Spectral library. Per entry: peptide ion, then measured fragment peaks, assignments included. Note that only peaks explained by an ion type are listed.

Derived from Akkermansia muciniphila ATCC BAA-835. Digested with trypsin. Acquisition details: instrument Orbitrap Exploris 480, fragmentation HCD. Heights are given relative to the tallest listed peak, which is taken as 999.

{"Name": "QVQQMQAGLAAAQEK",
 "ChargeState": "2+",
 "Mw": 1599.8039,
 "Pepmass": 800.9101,
 "mz_array": [101.07, 129.07, 129.10, 147.11, 200.10, 200.14, 210.12, 211.11, 228.13, 257.12, 258.14, 260.11, 276.16, 338.18, 339.17, 356.19, 386.20, 387.19, 388.16, 404.21, 466.24, 467.22, 475.25, 484.25, 546.29, 597.28, 598.27, 614.31, 615.30, 617.33, 678.34, 678.84, 725.34, 726.33, 730.41, 787.43, 791.90, 792.41, 797.36, 854.39, 858.47, 968.51, 969.50, 986.53, 1117.57, 1228.60, 1245.63, 1356.66, 1373.69],
 "intensity_array": [489, 85, 161, 101, 79, 668, 191, 182, 394, 314, 109, 109, 182, 221, 624, 476, 133, 179, 173, 230, 170, 615, 527, 183, 543, 99, 311, 86, 144, 626, 275, 361, 84, 104, 176, 999, 700, 861, 162, 97, 955, 94, 420, 640, 692, 215, 368, 190, 235],
 "ann": ["a1", "int. AG", "y1-H2O", "y1", "int. QA", "a2", "b2-H2O", "b2-NH3", "b2", "int. QQ", "y2-H2O", "int. QM", "y2", "b3-H2O", "b3-NH3", "b3", "y3-H2O", "y3-NH3", "int. QQM", "y3", "b4-H2O", "b4-NH3", "y4", "b4", "y5", "b5-H2O", "b5-NH3", "y12-H2O²⁺", "b5", "y6", "y13-H2O²⁺", "y13-H2O²⁺+i", "b6-H2O", "b6-NH3", "y7", "y8", "precursor-H2O²⁺", "precursor-H2O²⁺+i", "b7-NH3", "b8-NH3", "y9", "y10-H2O", "y10-NH3", "y10", "y11", "y12-NH3", "y12", "y13-NH3", "y13"]}
Posterior probability: 99%

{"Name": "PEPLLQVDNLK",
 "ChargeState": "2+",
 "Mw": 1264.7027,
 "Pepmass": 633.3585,
 "mz_array": [101.07, 102.05, 129.10, 130.09, 147.11, 183.15, 199.11, 211.14, 227.10, 242.15, 260.20, 324.15, 324.23, 374.24, 437.24, 452.29, 489.27, 520.31, 550.32, 551.36, 588.34, 666.38, 698.39, 699.37, 716.39, 812.45, 829.48, 925.54, 942.56, 1021.60, 1022.59, 1039.61],
 "intensity_array": [24, 33, 199, 46, 95, 216, 554, 245, 464, 30, 30, 41, 69, 79, 57, 92, 121, 664, 34, 62, 174, 86, 38, 111, 263, 24, 526, 26, 189, 24, 67, 999],
 "ann": ["imm. Q", "imm. E", "y1-H2O", "y1-NH3", "y1", "int. PL-CO", "a2", "int. PL", "b2", "int. LQ", "y2", "b3", "int. PLL", "y3", "b4", "int. PLLQ", "y4", "y9²⁺", "b5", "int. PLLQV", "y5", "int. PLLQVD", "y6-H2O", "y6-NH3", "y6", "y7-NH3", "y7", "y8-NH3", "y8", "y9-H2O", "y9-NH3", "y9"]}
Posterior probability: 99%

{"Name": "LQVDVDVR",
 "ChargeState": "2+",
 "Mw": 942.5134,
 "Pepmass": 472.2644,
 "mz_array": [101.07, 158.09, 175.12, 187.11, 214.15, 215.10, 225.12, 242.15, 257.16, 274.19, 330.13, 341.22, 372.19, 389.21, 406.72, 429.20, 488.28, 603.31, 685.36, 702.38, 812.43, 813.41, 830.44],
 "intensity_array": [63, 21, 120, 23, 37, 27, 146, 411, 16, 714, 18, 23, 22, 100, 141, 39, 226, 385, 13, 999, 20, 226, 110],
 "ann": ["imm. Q", "y1-NH3", "y1", "int. VD-CO", "a2", "int. VD", "b2-NH3", "b2", "y2-NH3", "y2", "int. DVD", "b3", "y3-NH3", "y3", "y7-H2O²⁺", "int. VDVD", "y4", "y5", "y6-NH3", "y6", "y7-H2O", "y7-NH3", "y7"]}
Posterior probability: 99%

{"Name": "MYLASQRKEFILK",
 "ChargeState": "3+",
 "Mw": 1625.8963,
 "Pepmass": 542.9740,
 "mz_array": [104.05, 120.08, 129.10, 130.09, 136.08, 147.11, 249.16, 260.20, 267.12, 277.16, 295.11, 408.20, 520.35, 574.84, 610.36, 657.90, 666.90, 748.43],
 "intensity_array": [361, 38, 130, 73, 143, 153, 73, 146, 730, 43, 187, 39, 35, 114, 400, 59, 999, 655],
 "ann": ["imm. M", "imm. F", "y1-H2O", "y1-NH3", "imm. Y", "y1", "int. YL-CO", "y2", "a2", "int. YL", "b2", "b3", "y4", "y9²⁺", "y10²⁺", "y11-H2O²⁺", "y11²⁺", "y12²⁺"]}
Posterior probability: 99%

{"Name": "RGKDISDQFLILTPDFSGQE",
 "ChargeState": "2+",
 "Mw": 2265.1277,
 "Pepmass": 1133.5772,
 "mz_array": [120.08, 186.09, 213.09, 258.11, 259.09, 276.12, 316.11, 360.16, 420.18, 447.19, 457.25, 567.24, 570.33, 580.80, 632.27, 637.35, 693.89, 744.42, 761.31, 762.30, 772.39, 779.32, 863.34, 880.37, 900.46, 967.50, 993.45, 1019.52, 1047.52, 1060.04, 1106.54, 1124.58, 1160.61, 1245.69, 1273.69, 1358.78, 1386.78, 1469.81, 1487.82, 1699.90],
 "intensity_array": [33, 46, 47, 49, 41, 32, 32, 76, 67, 76, 87, 82, 40, 80, 138, 75, 43, 59, 70, 90, 195, 999, 35, 406, 50, 34, 108, 36, 94, 48, 44, 104, 214, 106, 397, 92, 413, 178, 458, 45],
 "ann": ["imm. F", "int. GQ", "int. PD", "y2-H2O", "y2-NH3", "y2", "y3-NH3", "int. PDF", "y4", "int. PDFS", "b4", "y5", "b5", "b10²⁺", "int. PDFSGQ", "b11²⁺", "b12²⁺", "b13²⁺", "y7-H2O", "y7-NH3", "b7", "y7", "y8-NH3", "y8", "b8", "b17²⁺", "y9", "a9", "b9", "b19²⁺", "y10", "precursor-H2O²⁺", "b10", "a11", "b11", "a12", "b12", "b13-H2O", "b13", "b15"]}
Posterior probability: 99%